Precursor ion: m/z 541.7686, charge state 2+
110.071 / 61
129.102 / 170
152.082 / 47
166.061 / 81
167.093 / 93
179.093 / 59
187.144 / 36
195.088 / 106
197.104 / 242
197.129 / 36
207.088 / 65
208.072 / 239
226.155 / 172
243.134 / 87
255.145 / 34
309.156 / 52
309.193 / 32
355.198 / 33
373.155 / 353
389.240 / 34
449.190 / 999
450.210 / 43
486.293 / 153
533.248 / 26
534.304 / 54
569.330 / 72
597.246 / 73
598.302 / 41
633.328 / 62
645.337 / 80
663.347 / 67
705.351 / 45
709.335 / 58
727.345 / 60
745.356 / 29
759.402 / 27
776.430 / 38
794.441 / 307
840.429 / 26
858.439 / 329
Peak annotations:
y3 +KEL 389.24
y4 +P 486.29
y5 +M(+15.99) 633.33
y7 +PQ 858.44
b4 450.21
b5 +M(+15.99) 597.25
y2-H2O 243.13
y5-CH4SO 569.33
y7-CH4SO 794.44
y7-H2O 840.43
b2-H2O 207.09
b5-CH4SO 533.25
a2 197.10
int. PKE 355.20
int. PQM(+15.99) 373.16
int. PQM(+15.99)PK 598.30
int. PQM(+15.99)PKE 727.35
Imm-H 110.07
First choice: SHPQM(+15.99)PKEL (near certain, 99%)
Mods: oxidation on M5
Elemental formula: C46H75N13O15S
Theoretical neutral mass: 1081.5226 Da
Matched intensity: 45%
Bond coverage: 4 of 8
Protein: T-complex protein 1 subunit epsilon (cct-5, P47209)
Protein's organism: Caenorhabditis elegans

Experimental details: The sample analysed here came from Caenorhabditis elegans. Recorded for this sample: strain: syp-4::ha(ie29); gfp::cosa-1(meIs8); genotype: HA-tagged SYP-4, GFP-tagged COSA-1; material: meiotic nuclei from germline; time: young adult (48 hours after L1); medium: peptone-enriched nematode growth medium with E. coli OP50; treatment: bait: anti-HA antibody (SYP-4::HA); extract: anti-HA immunoprecipitation, in-gel digestion. enzyme=chymotrypsin.